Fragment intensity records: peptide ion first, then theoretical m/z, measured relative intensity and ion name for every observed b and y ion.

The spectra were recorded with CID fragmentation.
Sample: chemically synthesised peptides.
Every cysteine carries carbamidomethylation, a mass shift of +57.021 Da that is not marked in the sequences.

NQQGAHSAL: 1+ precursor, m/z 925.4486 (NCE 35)
371.167	4	b3
427.230	15	y4
498.267	2	y5
499.226	3	b5
555.289	11	y6
636.285	34	b6
683.347	6	y7
723.317	32	b7
794.354	100	b8
811.406	3	y8

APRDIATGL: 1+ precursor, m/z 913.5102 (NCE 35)
290.171	5	y3
325.198	8	b3
361.208	1	y4
440.225	32	b4
474.292	1	y5
553.309	9	b5
589.319	2	y6
624.346	11	b6
725.394	8	b7
745.420	100	y7
782.416	26	b8
842.473	10	y8

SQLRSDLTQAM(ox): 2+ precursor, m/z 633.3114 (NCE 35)
216.098	5	b2
237.090	32	y2
329.182	3	b3
344.175	2	b6^2
365.149	16	y3
451.241	4	b8^2
466.197	52	y4
469.224	5	y8^2
485.283	26	b4
515.270	9	b9^2
525.766	5	y9^2
550.788	75	b10^2
572.315	12	b5
579.281	18	y5
687.342	19	b6
694.308	5	y6
781.340	13	y7
800.426	81	b7
901.474	55	b8
937.441	7	y8
1029.532	84	b9
1050.525	9	y9
1100.569	100	b10
1178.583	1	y10

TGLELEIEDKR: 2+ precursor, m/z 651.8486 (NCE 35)
272.160	9	b3
303.214	100	y2
330.687	1	y5^2
395.209	2	y6^2
401.203	14	b4
418.241	10	y3
451.751	6	y7^2
514.287	12	b5
516.272	14	y8^2
547.283	26	y4
572.814	18	y9^2
601.325	16	y10^2
643.330	39	b6
660.367	31	y5
756.414	15	b7
789.410	62	y6
885.456	10	b8
902.494	52	y7
1000.483	67	b9
1031.537	22	y8
1128.578	2	b10
1144.621	2	y9
1201.642	1	y10

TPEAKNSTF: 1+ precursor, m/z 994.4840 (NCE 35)
328.150	9	b3
354.166	2	y3
399.187	34	b4
468.209	3	y4
527.282	69	b5
596.304	48	y5
641.325	37	b6
667.341	100	y6
728.357	60	b7
796.384	29	y7
829.405	94	b8
893.436	16	y8

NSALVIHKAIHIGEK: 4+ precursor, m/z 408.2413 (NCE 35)
147.113	1	y1
167.092	1	y3^2
195.111	1	y5^3
202.082	9	b2
223.634	2	y4^2
232.806	1	y6^3
256.485	2	y7^3
273.119	2	b3
276.155	1	y2
288.508	1	b8^3
292.164	1	y5^2
299.184	1	y8^3
312.187	1	b9^3
333.177	3	y3
344.870	3	y9^3
348.706	1	y6^2
349.882	1	b10^3
368.211	1	b7^2
382.565	12	y10^3
384.224	4	y7^2
386.203	2	b4
395.568	20	b11^3
415.587	11	y11^3
432.259	1	b8^2
433.263	1	b12^3
446.261	4	y4
448.272	3	y8^2
453.282	49	y12^3
476.961	100	y13^3
485.272	1	b5
495.284	6	b14^3
505.972	37	y14^3
516.801	5	y9^2
524.319	1	b10^2
573.343	6	y10^2
583.320	1	y5
592.849	1	b11^2
598.356	1	b6
622.877	4	y11^2
649.391	1	b12^2
677.901	1	b13^2
679.419	2	y12^2
696.404	1	y6
742.423	1	b14^2
767.441	1	y7
895.536	1	y8

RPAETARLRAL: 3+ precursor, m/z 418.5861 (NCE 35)
132.102	2	y1
163.103	1	b3^2
180.124	1	y3^2
203.139	2	y2
227.624	1	b4^2
236.666	1	y4^2
254.161	4	b2
278.148	1	b5^2
313.666	1	b6^2
314.716	1	y5^2
325.198	5	b3
350.235	2	y6^2
359.240	5	y3
391.717	11	b7^2
400.759	84	y7^2
448.259	2	b8^2
454.241	30	b4
465.280	1	y8^2
472.324	11	y4
500.799	8	y9^2
526.310	2	b9^2
549.325	100	y10^2
555.289	4	b5
626.326	2	b6
628.425	1	y5
699.462	1	y6
800.510	1	y7
895.511	1	b8
929.553	1	y8
1000.590	1	y9
1097.643	1	y10

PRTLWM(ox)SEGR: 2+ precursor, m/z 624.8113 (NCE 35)
175.119	2	y1
232.140	89	y2
254.161	29	b2
298.129	2	y5^2
355.209	4	b3
361.183	5	y3
391.169	4	y6^2
401.207	6	b6^2
447.711	3	y7^2
448.215	13	y4
468.293	14	b4
498.234	4	y8^2
509.245	9	b8^2
537.755	9	b9^2
576.285	24	y9^2
595.250	40	y5
654.372	19	b5
781.330	15	y6
801.408	16	b6
888.440	10	b7
894.414	11	y7
995.461	40	y8
1017.482	100	b8
1074.504	15	b9
1151.563	1	y9

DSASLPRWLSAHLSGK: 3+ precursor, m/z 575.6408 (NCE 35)
203.066	5	b2
204.134	1	y2
271.158	1	y5^2
274.103	2	b3
291.166	2	y3
350.193	3	y7^2
361.135	3	b4
364.190	1	b7^2
404.250	3	y4
457.230	4	b8^2
474.219	4	b5
499.775	6	y9^2
541.309	8	y5
557.288	30	b10^2
571.272	1	b6
592.807	2	b11^2
612.346	3	y6
626.352	96	y11^2
661.336	3	b12^2
682.893	31	y12^2
699.378	15	y7
717.878	8	b13^2
726.410	100	y13^2
727.373	23	b7
761.928	99	y14^2
789.905	5	b15^2
805.444	2	y15^2
812.462	2	y8
913.453	1	b8
998.542	1	y9
1026.537	1	b9
1113.569	1	b10
1184.606	1	b11
1321.665	1	b12
1434.749	1	b13
1451.812	1	y13

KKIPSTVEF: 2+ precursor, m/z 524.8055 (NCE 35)
166.086	12	y1
234.171	1	b4^2
257.197	8	b2
295.129	12	y2
370.281	72	b3
377.745	7	b7^2
394.197	3	y3
442.266	92	b8^2
467.334	5	b4
495.245	4	y4
554.366	2	b5
582.277	2	y5
655.414	6	b6
679.330	100	y6
754.482	66	b7
792.414	14	y7
883.525	22	b8
920.509	10	y8

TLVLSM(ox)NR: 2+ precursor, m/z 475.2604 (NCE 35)
175.119	1	y1
215.139	51	b2
262.118	1	y4^2
289.162	6	y2
314.207	39	b3
318.660	1	y5^2
368.195	39	y6^2
424.737	1	y7^2
427.292	21	b4
436.197	9	y3
514.324	5	b5
523.229	51	y4
636.313	74	y5
661.359	4	b6
735.382	100	y6
775.402	1	b7
848.466	1	y7

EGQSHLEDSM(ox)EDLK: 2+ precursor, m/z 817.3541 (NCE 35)
260.197	38	y2
315.130	2	b3
375.224	12	y3
391.177	1	b7^2
402.162	2	b4
427.184	1	y7^2
448.691	1	b8^2
492.207	1	b9^2
504.266	11	y4
539.221	23	b5
548.247	6	y9^2
565.725	1	b10^2
616.777	22	y10^2
651.302	11	y5
652.305	52	b6
660.293	19	y11^2
687.759	12	b12^2
724.322	7	y12^2
738.334	100	y6
744.301	7	b13^2
752.833	56	y13^2
781.348	33	b7
853.361	48	y7
896.374	69	b8
982.403	79	y8
983.406	36	b9
1095.487	81	y9
1130.442	6	b10
1232.546	24	y10
1259.484	10	b11
1319.578	16	y11
1374.511	60	b12
1447.637	1	y12
1487.595	19	b13
1504.658	1	y13

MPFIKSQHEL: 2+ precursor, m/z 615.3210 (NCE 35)
229.101	2	b2
261.145	2	y2
307.151	1	y5^2
309.178	1	b5^2
371.198	2	y6^2
376.169	14	b3
398.203	9	y3
416.723	1	b7^2
485.252	8	b8^2
489.253	8	b4
501.274	21	y8^2
526.262	1	y4
549.774	100	b9^2
549.801	100	y9^2
704.380	1	b6
741.389	19	y6
832.439	3	b7
854.473	11	y7
969.497	7	b8
1001.541	9	y8
1098.540	6	b9
1098.594	6	y9